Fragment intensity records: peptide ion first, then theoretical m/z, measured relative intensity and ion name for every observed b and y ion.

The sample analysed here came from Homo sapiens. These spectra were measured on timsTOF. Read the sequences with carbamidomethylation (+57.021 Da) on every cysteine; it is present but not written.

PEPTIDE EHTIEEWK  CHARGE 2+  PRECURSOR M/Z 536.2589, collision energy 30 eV
(267.109, 25%) "b2"
(333.192, 21%) "y2"
(368.156, 26%) "b3"
(462.235, 59%) "y3"
(481.241, 20%) "b4"
(591.277, 29%) "y4"
(610.283, 22%) "b5"
(704.361, 10%) "y5"
(739.326, 42%) "b6"
(805.409, 100%) "y6"
(925.405, 13%) "b7"
(942.468, 35%) "y7"

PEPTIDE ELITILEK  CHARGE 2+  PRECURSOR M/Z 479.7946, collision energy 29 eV
(356.218, 84%) "b3"
(457.266, 46%) "b4"
(570.350, 39%) "b5"
(603.371, 100%) "y5"
(683.434, 43%) "b6"
(716.455, 41%) "y6"
(829.539, 28%) "y7"

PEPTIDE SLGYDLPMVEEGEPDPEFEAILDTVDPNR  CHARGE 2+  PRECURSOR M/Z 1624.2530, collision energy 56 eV
(386.215, 91%) "y3"
(501.242, 89%) "y4"
(701.358, 40%) "y6"
(816.385, 64%) "y7"
(976.481, 62%) "b9"
(1291.588, 53%) "b12"
(1420.630, 100%) "b13"

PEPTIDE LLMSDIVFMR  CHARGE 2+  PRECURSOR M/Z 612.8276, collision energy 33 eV
(227.175, 30%) "b2"
(306.159, 24%) "y2"
(358.216, 28%) "b3"
(453.228, 26%) "y3"
(552.296, 100%) "y4"
(560.275, 28%) "b5"
(665.380, 29%) "y5"
(673.359, 27%) "b6"
(772.427, 34%) "b7"
(780.407, 44%) "y6"
(867.439, 83%) "y7"
(998.480, 72%) "y8"
(1111.564, 23%) "y9"

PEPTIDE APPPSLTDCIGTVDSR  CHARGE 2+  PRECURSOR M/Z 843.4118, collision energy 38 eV
(262.151, 47%) "y2"
(266.150, 75%) "b3"
(563.319, 63%) "b6"
(634.315, 100%) "y6"
(907.430, 57%) "y8"
(1022.457, 47%) "y9"
(1109.530, 29%) "b11"
(1123.505, 49%) "y10"
(1236.589, 51%) "y11"
(1323.621, 75%) "y12"
(1420.674, 42%) "y13"
(1517.726, 57%) "y14"

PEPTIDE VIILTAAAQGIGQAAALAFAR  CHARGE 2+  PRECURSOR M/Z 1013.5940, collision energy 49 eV
(213.160, 52%) "b2"
(326.244, 100%) "b3"
(393.224, 32%) "y3"
(439.328, 26%) "b4"
(464.262, 58%) "y4"
(540.376, 35%) "b5"
(577.346, 37%) "y5"
(611.413, 77%) "b6"
(648.383, 18%) "y6"
(682.450, 21%) "b7"
(719.420, 25%) "y7"
(753.487, 19%) "b8"
(790.457, 18%) "y8"
(881.545, 55%) "b9"
(918.516, 37%) "y9"
(938.567, 63%) "b10"
(975.537, 36%) "y10"
(1051.651, 48%) "b11"
(1088.621, 32%) "y11"
(1108.672, 26%) "b12"
(1145.643, 54%) "y12"
(1273.701, 45%) "y13"
(1344.738, 37%) "y14"
(1415.775, 21%) "y15"

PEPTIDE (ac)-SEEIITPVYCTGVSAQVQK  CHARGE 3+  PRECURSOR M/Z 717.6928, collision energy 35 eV
(259.092, 47%) "b2"
(275.171, 35%) "y2"
(374.240, 15%) "y3"
(388.135, 28%) "b3"
(459.256, 10%) "y9^2+"
(501.219, 85%) "b4"
(502.298, 28%) "y4"
(539.271, 46%) "y10^2+"
(573.336, 16%) "y5"
(614.303, 40%) "b5"
(620.803, 24%) "y11^2+"
(660.367, 96%) "y6"
(670.337, 29%) "y12^2+"
(715.351, 68%) "b6"
(718.864, 54%) "y13^2+"
(759.436, 23%) "y7"
(769.388, 100%) "y14^2+"
(816.457, 37%) "y8"
(825.930, 31%) "y15^2+"
(917.505, 17%) "y9"
(1077.536, 12%) "y10"
(1240.599, 10%) "y11"
(1436.720, 22%) "y13"

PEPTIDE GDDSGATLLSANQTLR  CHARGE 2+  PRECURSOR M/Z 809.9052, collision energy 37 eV
(288.083, 78%) "b3"
(375.115, 100%) "b4"
(389.251, 88%) "y3"
(503.173, 91%) "b6"
(604.221, 90%) "b7"
(631.352, 70%) "y5"
(702.389, 78%) "y6"
(717.305, 50%) "b8"
(789.421, 90%) "y7"
(830.389, 37%) "b9"
(902.505, 27%) "y8"
(917.421, 38%) "b10"
(988.458, 48%) "b11"
(1015.589, 32%) "y9"
(1116.637, 40%) "y10"
(1331.728, 34%) "y13"
(1444.691, 76%) "b15"

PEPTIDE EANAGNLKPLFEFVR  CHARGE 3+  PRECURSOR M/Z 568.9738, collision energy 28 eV
(315.130, 48%) "b3"
(349.187, 58%) "y5^2+"
(386.167, 32%) "b4"
(454.255, 59%) "y7^2+"
(518.303, 48%) "y8^2+"
(550.298, 100%) "y4"
(557.231, 31%) "b6"
(574.845, 56%) "y9^2+"
(631.866, 88%) "y10^2+"
(660.377, 18%) "y11^2+"
(695.896, 44%) "y12^2+"
(697.367, 31%) "y5"
(752.917, 53%) "y13^2+"
(788.436, 96%) "y14^2+"
(810.451, 26%) "y6"
(907.504, 63%) "y7"
(1008.547, 28%) "b10"